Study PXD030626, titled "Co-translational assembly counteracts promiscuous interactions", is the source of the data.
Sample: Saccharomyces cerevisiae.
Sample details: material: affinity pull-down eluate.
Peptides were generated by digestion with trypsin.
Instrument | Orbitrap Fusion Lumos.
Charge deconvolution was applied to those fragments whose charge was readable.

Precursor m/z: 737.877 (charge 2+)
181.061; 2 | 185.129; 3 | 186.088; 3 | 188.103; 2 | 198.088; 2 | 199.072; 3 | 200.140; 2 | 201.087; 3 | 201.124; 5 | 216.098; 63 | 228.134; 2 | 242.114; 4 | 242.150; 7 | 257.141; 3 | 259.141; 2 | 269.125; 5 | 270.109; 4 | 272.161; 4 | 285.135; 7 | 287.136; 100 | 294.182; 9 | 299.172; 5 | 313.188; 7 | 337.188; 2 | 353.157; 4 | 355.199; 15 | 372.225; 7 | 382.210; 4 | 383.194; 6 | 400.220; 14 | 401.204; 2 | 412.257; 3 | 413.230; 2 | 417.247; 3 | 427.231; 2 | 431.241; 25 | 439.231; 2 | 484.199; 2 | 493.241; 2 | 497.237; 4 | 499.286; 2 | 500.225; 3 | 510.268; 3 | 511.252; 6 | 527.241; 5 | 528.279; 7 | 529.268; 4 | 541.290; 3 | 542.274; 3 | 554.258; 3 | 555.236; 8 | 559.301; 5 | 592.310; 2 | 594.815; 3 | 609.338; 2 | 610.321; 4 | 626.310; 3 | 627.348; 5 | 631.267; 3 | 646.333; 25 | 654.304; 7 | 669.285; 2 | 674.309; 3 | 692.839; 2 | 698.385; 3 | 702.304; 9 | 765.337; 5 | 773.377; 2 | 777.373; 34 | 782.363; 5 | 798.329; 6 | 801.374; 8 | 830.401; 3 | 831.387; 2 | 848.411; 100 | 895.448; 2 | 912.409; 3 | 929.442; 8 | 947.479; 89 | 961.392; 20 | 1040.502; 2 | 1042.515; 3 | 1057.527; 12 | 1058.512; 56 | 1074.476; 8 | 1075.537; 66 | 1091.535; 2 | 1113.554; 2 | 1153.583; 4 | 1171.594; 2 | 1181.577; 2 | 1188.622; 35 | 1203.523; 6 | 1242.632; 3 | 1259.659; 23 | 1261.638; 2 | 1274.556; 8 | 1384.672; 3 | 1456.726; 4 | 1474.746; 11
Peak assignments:
185.129	int. AL
186.088	int. NA
188.103	a2
198.088	b2-H2O
199.072	b2-NH3
200.140	int. QV-CO
216.098	b2
228.134	int. QV
242.150	int. LQ
257.141	int. HF-CO
259.141	a3
269.125	b3-H2O
270.109	b3-NH3
285.135	int. HF
287.136	b3
294.182	y2
299.172	int. NAL
313.188	int. ALQ
353.157	int. SQH
372.225	a4
382.210	b4-H2O
383.194	b4-NH3
400.220	b4
412.257	int. ALQV
413.230	y3-H2O
427.231	int. NALQ
431.241	y3
484.199	int. MSQH
500.225	int. SQHF
510.268	b5-H2O
511.252	b5-NH3
528.279	b5
529.268	y9-H2O++
541.290	y4-H2O
542.274	y4-NH3
559.301	y4
594.815	y10++
609.338	b6-H2O
610.321	b6-NH3
627.348	b6
646.333	y5
698.385	b7
777.373	y6
830.401	y7-H2O
831.387	y7-NH3
848.411	y7
947.479	y8
1057.527	y9-H2O
1058.512	y9-NH3
1075.537	y9
1153.583	a11
1171.594	y10-NH3
1181.577	b11
1188.622	y10
1242.632	y11-NH3
1259.659	y11
1474.746	parent
ID: TNALQVAMSQHFK
How sure: 0.99
Not ruled out: -
PTMs: none | Molecular formula: C64H103N19O19S | Cleavages seen: 10 of 12 | Source protein: Coatomer subunit alpha (COP1, P53622) | Residues: 1083-1095 | Organism: Saccharomyces cerevisiae | Residues the ladder does not order: T1-N2, F12-K13